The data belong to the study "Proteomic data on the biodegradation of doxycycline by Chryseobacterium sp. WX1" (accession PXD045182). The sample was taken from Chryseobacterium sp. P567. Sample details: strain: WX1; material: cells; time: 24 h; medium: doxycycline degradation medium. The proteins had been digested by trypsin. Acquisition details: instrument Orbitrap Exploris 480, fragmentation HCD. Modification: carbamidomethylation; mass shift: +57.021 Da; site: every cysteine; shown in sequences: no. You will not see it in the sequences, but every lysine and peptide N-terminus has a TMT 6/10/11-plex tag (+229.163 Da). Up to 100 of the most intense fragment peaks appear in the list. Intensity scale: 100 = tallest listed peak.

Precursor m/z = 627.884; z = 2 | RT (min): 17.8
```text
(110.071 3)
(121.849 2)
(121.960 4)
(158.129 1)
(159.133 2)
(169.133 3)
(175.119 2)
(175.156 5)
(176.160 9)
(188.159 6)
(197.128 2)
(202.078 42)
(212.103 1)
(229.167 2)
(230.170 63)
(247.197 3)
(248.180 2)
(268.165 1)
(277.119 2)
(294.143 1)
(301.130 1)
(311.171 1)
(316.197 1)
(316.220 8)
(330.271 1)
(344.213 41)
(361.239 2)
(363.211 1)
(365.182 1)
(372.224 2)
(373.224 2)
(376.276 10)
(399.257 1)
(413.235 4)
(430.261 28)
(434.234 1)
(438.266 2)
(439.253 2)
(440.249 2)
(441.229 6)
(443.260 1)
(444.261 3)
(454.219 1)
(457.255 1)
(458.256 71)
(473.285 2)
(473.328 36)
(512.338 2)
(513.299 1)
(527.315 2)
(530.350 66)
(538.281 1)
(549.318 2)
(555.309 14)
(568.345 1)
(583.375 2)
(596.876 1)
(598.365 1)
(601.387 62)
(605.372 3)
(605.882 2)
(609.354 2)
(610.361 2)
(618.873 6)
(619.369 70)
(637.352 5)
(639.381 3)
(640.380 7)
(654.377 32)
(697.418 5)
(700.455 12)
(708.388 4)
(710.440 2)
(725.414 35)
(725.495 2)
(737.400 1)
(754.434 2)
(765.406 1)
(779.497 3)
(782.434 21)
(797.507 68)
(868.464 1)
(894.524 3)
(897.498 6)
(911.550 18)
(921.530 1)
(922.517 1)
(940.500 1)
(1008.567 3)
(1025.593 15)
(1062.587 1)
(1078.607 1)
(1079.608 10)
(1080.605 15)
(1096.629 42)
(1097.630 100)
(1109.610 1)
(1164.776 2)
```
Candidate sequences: {"NNPVAGPK": "99%"}
Calculated mass: 1253.7498 Da | Matched intensity: 67% | Bond coverage: 7 of 7 | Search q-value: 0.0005 | Observed mass: 1253.753 Da | Order taken from the database: none
Ion assignments:
- 169.133: internal PV-CO
- 197.128: internal PV
- 212.103: internal NP
- 230.170: cleaved tag
- 268.165: internal PVA
- 311.171: internal NPV
- 316.220: a1
- 344.213: b1
- 376.276: y1
- 399.257: y6^2+
- 430.261: a2
- 440.249: b2-H2O
- 441.229: b2-NH3
- 458.256: b2
- 473.328: y2
- 512.338: y3-H2O
- 527.315: a3
- 530.350: y3
- 538.281: b3-NH3
- 555.309: b3
- 583.375: y4-H2O
- 601.387: y4
- 618.873: p-H2O^2+
- 619.369: p-NH3^2+
- 637.352: b4-NH3
- 654.377: b4
- 697.418: a5
- 700.455: y5
- 708.388: b5-NH3
- 725.414: b5
- 765.406: b6-NH3
- 782.434: b6
- 797.507: y6
- 894.524: y7-NH3
- 911.550: y7